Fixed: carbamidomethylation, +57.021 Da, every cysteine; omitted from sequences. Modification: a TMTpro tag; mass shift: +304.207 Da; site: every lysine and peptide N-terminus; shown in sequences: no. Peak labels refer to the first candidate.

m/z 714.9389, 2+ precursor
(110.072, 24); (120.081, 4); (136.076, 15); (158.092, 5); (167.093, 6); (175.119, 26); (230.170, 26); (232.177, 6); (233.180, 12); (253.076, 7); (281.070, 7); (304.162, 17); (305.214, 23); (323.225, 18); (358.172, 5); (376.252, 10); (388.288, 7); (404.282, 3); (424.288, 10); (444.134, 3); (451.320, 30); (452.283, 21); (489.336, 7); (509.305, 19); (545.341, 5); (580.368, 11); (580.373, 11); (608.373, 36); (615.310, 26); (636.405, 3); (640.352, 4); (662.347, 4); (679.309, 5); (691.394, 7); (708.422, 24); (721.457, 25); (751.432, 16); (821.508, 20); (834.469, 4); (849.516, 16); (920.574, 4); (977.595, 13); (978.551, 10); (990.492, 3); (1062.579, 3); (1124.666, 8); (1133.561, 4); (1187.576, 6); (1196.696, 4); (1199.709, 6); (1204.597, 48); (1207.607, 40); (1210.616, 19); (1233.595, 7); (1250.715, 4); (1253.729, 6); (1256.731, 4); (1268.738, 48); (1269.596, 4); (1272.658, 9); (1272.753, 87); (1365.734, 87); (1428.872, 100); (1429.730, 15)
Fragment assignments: 451.320: y1 +K, 580.368: y2 +E, 708.422: y3 +Q, 821.508: y4 +I, 920.574: y5 +V, 977.595: y6 +G, 452.283: b1 +F, 509.305: b2 +G, 608.373: b3 +V, 721.457: b4 +I, 849.516: b5 +Q, 978.551: b6 +E, 691.394: y3-NH3, 424.288: a1, 580.373: a3, 1428.872: precursor, 120.081: immonium F, 305.214: tag ion
Proposed sequence: FGVIQEK
Conf.: confident, 99%
Close rivals: n/a
Modifications: only the fixed ones
Formula: C54[13C]14H111N11[15N]4O17
Calculated mass: 1427.8633 Da
Backbone bonds with an ion: 6 of 6
Protein's organism: Python bivittatus

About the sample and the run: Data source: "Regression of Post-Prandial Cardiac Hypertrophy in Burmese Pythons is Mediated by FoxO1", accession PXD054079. The sample material stems from Python bivittatus. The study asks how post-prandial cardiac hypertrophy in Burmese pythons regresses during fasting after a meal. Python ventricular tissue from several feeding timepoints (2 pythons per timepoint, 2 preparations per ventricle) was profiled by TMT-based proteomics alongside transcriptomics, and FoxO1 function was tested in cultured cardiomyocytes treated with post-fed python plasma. Sample details: material: heart ventricle tissue; mixed: pooled feeding timepoints (TMT multiplex). Protein digestion was performed with trypsin. Which instrument? Q Exactive HF-X. Fragment peaks have been charge-reduced to 1+ wherever their charge could be determined.